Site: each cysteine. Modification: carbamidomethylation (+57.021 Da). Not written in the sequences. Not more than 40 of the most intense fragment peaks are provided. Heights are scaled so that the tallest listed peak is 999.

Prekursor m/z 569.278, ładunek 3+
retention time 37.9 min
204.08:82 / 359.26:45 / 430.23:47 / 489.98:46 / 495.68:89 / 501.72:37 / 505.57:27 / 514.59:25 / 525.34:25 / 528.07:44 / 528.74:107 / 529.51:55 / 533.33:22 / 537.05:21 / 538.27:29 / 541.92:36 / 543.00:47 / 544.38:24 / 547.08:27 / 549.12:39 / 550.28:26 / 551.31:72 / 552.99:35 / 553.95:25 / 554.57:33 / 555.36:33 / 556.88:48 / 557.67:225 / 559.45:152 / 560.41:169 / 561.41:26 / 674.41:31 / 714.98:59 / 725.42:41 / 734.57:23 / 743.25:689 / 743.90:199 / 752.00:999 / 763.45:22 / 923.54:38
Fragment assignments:
359.26 b4+
525.34 y5-H2O+
559.45 b6+
Top hit: SSLAAEDGKCSGLGTPR
Probability correct: 0.90
Modifications: only the fixed ones
Chemical formula: C68H116N22O27S
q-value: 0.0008
Observed mass: 1704.812 Da
Residues the ladder does not order: S1-A4, A5-E6, D7-R17

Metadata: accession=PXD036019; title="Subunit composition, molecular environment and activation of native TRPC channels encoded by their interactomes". Species in the dataset: Mus musculus and Rattus norvegicus. Conditions of this sample: material: brain plasma membrane-enriched fraction; extract: solubilised in ComplexioLyte CL-91. The peptides result from digestion with trypsin. The fragment scans are low resolution (about ±0.5 m/z).